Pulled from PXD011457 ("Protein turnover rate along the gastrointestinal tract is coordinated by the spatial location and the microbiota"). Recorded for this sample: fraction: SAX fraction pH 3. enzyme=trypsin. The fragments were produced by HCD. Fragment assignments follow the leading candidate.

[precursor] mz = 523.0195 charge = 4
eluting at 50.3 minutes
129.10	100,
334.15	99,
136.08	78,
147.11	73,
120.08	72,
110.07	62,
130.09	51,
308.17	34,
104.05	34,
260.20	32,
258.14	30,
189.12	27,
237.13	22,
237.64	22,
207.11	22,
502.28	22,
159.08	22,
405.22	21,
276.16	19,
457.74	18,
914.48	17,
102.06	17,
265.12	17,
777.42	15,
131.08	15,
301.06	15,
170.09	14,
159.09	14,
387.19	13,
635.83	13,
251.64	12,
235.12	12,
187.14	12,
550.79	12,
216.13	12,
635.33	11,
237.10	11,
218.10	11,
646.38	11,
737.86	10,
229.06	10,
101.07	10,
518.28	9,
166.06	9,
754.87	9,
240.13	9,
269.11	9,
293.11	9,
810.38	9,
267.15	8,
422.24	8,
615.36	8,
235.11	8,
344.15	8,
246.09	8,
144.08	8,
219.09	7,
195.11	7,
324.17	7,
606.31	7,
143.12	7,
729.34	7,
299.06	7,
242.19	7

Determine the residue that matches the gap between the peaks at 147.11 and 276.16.
Measured gap 129.05 versus residue mass 129.04: a match to glutamate (E).

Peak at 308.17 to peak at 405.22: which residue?
Measured gap 97.05 versus residue mass 97.05: a match to proline (P).

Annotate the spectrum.
y1 +K = 147.11 | y2 +E = 276.16 | y4 +IE = 518.28 | y5 +K = 646.38 | y6 +M = 777.42 | y7 +H = 914.48 | y7^2 = 457.74 | y9^2 +SV = 550.79 | y12^2 +NME = 737.86 | b2 +VH = 237.13 | b3 +A = 308.17 | b4 +P = 405.22 | b5 +P = 502.28 | b5^2 = 251.64 | b6 +I = 615.36 | y1-18 = 129.10 | y1-17 = 130.09 | y2-18 = 258.14 | y3-18 = 387.19 | y10-18^2 = 606.31 | y12-17^2 = 729.34 | internal-SVH = 324.17 | internal-PPIN = 422.24 | imm(E) = 102.06 | imm(M) = 104.05 | imm(H) = 110.07

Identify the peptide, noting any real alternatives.
VHAPPINMESVHMKIEEK (confidence 99%)

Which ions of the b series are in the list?
b2, b3, b4, b5 and b6.

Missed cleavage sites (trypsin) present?
1 (after K14).

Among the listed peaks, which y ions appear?
y1, y2, y4, y5, y6, y7, y9 and y12.